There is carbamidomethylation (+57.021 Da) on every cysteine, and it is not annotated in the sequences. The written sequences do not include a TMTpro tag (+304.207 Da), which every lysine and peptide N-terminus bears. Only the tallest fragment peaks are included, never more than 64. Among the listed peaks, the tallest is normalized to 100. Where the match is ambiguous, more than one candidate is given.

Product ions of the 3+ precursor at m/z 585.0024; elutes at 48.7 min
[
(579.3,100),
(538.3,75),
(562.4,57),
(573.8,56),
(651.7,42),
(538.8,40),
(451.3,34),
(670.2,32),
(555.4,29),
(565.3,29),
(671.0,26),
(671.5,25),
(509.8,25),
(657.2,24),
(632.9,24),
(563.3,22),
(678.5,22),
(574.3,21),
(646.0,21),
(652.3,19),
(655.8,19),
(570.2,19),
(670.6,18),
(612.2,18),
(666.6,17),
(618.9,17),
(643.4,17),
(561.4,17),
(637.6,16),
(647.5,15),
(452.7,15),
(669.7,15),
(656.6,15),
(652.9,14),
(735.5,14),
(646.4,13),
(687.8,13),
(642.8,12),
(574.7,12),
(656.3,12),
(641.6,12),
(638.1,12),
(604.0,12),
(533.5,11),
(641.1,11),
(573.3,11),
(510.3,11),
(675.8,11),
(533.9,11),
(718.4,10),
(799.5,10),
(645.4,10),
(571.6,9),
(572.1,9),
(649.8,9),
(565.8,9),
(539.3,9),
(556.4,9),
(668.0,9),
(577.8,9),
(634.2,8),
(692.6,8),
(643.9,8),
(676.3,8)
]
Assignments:
ion	m/z
y1	451.3
y3	678.5
y4	735.5
b2	555.4
b7^2+	538.3
b9^2+	651.7
b2 iso1	556.4
Sequences that fit:
* LHYGENGVQK	99%
Mods: only the fixed ones
Theoretical neutral mass: 1751.9816 Da
Mass error: +2.2 ppm
Intensity explained: 18%

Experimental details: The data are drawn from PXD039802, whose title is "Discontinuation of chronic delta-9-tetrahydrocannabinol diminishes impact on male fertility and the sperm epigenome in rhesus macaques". The specimen is from Macaca mulatta. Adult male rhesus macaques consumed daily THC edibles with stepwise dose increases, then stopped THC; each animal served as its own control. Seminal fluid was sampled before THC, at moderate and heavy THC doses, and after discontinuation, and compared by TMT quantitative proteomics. Sample conditions: run type: fraction series; material: seminal fluid; mixed conditions: pre-THC, moderate THC, heavy THC and post-discontinuation samples plus pooled reference. The enzyme used for digestion was trypsin. Mass spectrometer: Orbitrap Fusion. The fragment scans are low resolution (about ±0.5 m/z).